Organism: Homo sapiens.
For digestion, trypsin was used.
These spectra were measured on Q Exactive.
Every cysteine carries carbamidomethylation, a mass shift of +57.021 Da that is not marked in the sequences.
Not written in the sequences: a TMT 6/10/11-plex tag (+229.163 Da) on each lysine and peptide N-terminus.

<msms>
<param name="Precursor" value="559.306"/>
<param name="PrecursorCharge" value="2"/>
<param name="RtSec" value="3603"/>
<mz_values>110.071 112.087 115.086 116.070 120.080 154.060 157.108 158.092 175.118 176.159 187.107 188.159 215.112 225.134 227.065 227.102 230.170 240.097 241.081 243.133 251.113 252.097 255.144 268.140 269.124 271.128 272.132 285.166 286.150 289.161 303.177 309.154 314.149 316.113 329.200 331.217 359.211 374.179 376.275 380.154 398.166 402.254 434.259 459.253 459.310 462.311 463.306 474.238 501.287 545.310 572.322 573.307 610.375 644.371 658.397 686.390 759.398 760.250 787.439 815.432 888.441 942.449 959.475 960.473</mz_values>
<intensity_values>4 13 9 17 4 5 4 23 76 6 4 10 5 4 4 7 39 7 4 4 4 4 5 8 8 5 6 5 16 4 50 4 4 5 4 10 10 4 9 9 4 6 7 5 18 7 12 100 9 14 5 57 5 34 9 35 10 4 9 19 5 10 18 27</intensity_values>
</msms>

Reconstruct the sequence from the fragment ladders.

Precursor at m/z 559.306 and 2+, hence neutral mass 1116.597 Da.

y ions read from the C-terminal end; the starting point is water plus a proton (19.018):
y1 175.118: +156.100 = R
y2 303.177: +128.059 = Q
y ion 644.371: +341.194 = a gap of unknown composition
y ion 759.398: +115.027 = D
Delta (MH+ - last y): 358.21 = E with the terminal +229.16

Stepping through the b ions from the N-terminus, beginning from a proton (1.007):
b1 359.211: +358.204 = E with the terminal +229.16
b2 474.238: +115.027 = D
b3 573.307: +99.069 = V
b4 686.390: +113.083 = L/I
b5 815.432: +129.042 = E
Delta mass, final b ion to full peptide (MH+ minus water): 284.16 = a gap that fits Q + R (order open)

EDVLEQR, calculated mass 1116.598 Da, is the peptide that was matched. The masses do not tell L from I, so that choice is not read from the ladders.

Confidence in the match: 99%
Peak identities: 474.24 = b2, 175.12 = y1, 573.31 = b3, 303.18 = y2, 230.17 = cleaved tag, 686.39 = b4, 644.37 = y5, 158.09 = y1-NH3, 815.43 = b5, 286.15 = y2-NH3, 112.09 = immonium R-NH3, 331.22 = a1, 359.21 = b1, 759.40 = y6, 787.44 = a5, 658.40 = a4, 285.17 = y2-H2O, 157.11 = y1-H2O, 243.13 = int(LE)